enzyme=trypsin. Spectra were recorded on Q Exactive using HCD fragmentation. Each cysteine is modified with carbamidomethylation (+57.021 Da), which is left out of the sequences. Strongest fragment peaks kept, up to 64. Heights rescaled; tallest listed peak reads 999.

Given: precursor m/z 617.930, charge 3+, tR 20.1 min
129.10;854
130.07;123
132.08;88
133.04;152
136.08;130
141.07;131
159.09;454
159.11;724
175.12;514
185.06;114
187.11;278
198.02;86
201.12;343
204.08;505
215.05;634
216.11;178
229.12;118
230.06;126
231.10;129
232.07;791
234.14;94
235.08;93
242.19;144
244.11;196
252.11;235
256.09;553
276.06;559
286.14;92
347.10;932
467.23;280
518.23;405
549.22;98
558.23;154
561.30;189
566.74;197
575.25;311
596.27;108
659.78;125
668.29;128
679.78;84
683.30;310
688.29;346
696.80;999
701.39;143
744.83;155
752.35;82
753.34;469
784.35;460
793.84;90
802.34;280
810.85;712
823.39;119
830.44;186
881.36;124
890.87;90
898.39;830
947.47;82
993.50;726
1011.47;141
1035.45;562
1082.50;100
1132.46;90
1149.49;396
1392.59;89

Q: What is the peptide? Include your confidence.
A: ACDIGWNHNTSEYER
Reliability: 99%

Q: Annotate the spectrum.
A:
* 696.80 = y11(2+)
* 347.10 = b3
* 898.39 = y7
* 232.07 = b2
* 810.85 = y13(2+)
* 1035.45 = y8
* 276.06 = internal CD
* 175.12 = y1
* 204.08 = a2
* 753.34 = y12(2+)
* 784.35 = y6
* 159.09 = immonium W
* 518.23 = y8(2+)
* 1149.49 = y9
* 688.29 = y11-NH3(2+)
* 201.12 = internal DI-CO
* 575.25 = y9(2+)
* 683.30 = y5
* 467.23 = y3
* 802.34 = y13-NH3(2+)
* 252.11 = internal NH
* 566.74 = y9-NH3(2+)
* 244.11 = internal GW
* 216.11 = internal GW-CO
* 744.83 = y12-NH3(2+)
* 133.04 = immonium C(cam)
* 136.08 = immonium Y
* 668.29 = y10(2+)
* 659.78 = y10-NH3(2+)
* 881.36 = y7-NH3
* 229.12 = internal DI
* 596.27 = y4
* 286.14 = internal DIG
* 890.87 = y14(2+)
* 1132.46 = y9-NH3
* 1392.59 = y11